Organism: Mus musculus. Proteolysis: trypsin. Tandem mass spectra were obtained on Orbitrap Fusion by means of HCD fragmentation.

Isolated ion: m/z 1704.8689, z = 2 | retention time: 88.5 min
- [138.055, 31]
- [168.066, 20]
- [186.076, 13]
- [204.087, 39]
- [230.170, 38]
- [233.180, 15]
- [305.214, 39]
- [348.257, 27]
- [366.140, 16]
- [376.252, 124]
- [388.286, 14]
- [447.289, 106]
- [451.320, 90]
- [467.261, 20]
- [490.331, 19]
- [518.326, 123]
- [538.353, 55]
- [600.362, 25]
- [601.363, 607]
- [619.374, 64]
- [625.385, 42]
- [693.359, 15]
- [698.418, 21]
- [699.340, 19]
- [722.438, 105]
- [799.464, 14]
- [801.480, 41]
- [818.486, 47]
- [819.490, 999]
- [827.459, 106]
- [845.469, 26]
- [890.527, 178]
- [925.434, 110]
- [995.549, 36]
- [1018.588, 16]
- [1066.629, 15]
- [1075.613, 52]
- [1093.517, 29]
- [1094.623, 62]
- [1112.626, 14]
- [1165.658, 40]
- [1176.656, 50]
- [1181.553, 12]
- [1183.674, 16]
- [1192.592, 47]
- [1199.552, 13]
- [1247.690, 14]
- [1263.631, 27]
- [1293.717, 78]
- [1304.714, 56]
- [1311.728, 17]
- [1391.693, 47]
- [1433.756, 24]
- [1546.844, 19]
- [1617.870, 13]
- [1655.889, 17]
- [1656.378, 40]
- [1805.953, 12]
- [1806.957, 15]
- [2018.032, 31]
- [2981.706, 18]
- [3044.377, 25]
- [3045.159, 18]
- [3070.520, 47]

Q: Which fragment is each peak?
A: 451.32 y1 +K(tmtpro) | 538.35 y2 +S | 625.39 y3 +S | 722.44 y4 +P | 819.49 y5 +P | 890.53 y6 +A | 1018.59 y7 +Q | 1075.61 y8 +G | 1176.66 y9 +T | 1247.69 y10 +A | 1304.71 y11 +G | 1433.76 y12 +E | 1546.84 y13 +L | 1617.87 y14 +A | 1805.95 y16 +ST | 2018.03 y18 +PD | 376.25 b1 +(tmtpro)-A | 447.29 b2 +A | 518.33 b3 +A | 699.34 b4 +T(ph) | 925.43 b6 +PE | 1093.52 b8 +PA | 1192.59 b9 +V | 1263.63 b10 +A | 1391.69 b11 +Q | 801.48 y5-H2O | 601.36 b4-H3PO4 | 698.42 b5-H3PO4 | 827.46 b6-H3PO4 | 995.55 b8-H3PO4 | 1094.62 b9-H3PO4 | 1165.66 b10-H3PO4 | 1293.72 b11-H3PO4 | 348.26 a1 | 490.33 a3 | 1655.89 prec-H3PO4(2+) | 467.26 PAVAQ internal | 305.21 whole tag | 1656.38 prec-H3PO4(2+) isotope | 1806.96 y16 isotope

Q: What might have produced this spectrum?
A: (tmtpro)-AAAT(ph)PEPAVAQPDSTALEGATGQAPPSSK(tmtpro), probability 0.99

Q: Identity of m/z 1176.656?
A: The ion y9 gives the peak at m/z 1176.656; it corresponds to the last 9 residues (TGQAPPSSK), charge 1+.

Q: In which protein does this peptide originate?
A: CaM kinase-like vesicle-associated protein (Camkv, Q3UHL1), residues 467 to 495.

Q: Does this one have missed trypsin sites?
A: None.

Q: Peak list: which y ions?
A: y1, y2, y3, y4, y5, y6, y7, y8, y9, y10, y11, y12, y13, y14, y16 and y18.